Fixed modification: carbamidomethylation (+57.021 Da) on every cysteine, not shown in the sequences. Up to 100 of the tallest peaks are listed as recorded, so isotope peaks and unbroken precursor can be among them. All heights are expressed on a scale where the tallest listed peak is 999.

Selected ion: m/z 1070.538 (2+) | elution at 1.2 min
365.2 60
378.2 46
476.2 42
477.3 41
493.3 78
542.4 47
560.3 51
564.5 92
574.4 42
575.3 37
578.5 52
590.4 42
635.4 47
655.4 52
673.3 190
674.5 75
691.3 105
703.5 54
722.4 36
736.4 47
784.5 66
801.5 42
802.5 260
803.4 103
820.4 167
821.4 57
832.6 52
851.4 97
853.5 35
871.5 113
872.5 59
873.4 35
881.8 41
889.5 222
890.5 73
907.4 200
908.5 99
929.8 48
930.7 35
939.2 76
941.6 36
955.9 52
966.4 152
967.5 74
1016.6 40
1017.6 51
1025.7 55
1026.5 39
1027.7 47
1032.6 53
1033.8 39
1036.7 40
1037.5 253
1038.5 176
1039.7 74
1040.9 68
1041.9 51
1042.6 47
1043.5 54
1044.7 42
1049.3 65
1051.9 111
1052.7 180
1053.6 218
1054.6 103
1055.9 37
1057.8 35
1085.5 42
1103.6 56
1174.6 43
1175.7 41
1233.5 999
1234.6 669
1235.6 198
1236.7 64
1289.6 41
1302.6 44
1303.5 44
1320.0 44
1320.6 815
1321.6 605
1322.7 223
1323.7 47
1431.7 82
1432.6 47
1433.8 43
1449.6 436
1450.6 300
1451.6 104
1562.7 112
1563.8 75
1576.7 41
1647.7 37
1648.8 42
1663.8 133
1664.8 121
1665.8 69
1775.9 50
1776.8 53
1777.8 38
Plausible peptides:
1. TYLVTLESPVADDTAAQFAK, probability 0.99
Formula: C96H150N22O33
Monoisotopic mass: 2139.0736 Da
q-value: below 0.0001
Neutral mass: 2139.061 Da
Stretches of unproven order: T1-L3, P9-V10, F18-K20
Identified fragments:
365.2  y3
378.2  b3
476.2  y4-17
493.3  y4
560.3  b5-18
564.5  y5
635.4  y6
673.3  b6-18
674.5  b6-18 M+1
691.3  b6
736.4  y7
802.5  b7-18
803.4  b7-18 M+1
820.4  b7
821.4  b7 M+1
851.4  y8
889.5  b8-18
890.5  b8-18 M+1
907.4  b8
908.5  b8 M+1
966.4  y9
967.5  y9 M+1
1037.5  y10
1038.5  y10 M+1
1085.5  b10-18
1103.6  b10
1174.6  b11
1233.5  y12
1234.6  y12 M+1
1289.6  b12
1302.6  y13-18
1320.6  y13
1321.6  y13 M+1
1431.7  y14-18
1449.6  y14
1450.6  y14 M+1
1562.7  y15
1563.8  y15 M+1
1576.7  b15
1663.8  y16
1664.8  y16 M+1
1775.9  b17
1776.8  b17 M+1

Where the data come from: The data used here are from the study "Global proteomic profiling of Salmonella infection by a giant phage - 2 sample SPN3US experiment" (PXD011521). Cleaved with trypsin. Measurements were performed with LTQ Orbitrap Velos as the instrument. Expect fragment mass errors of up to 0.5 m/z.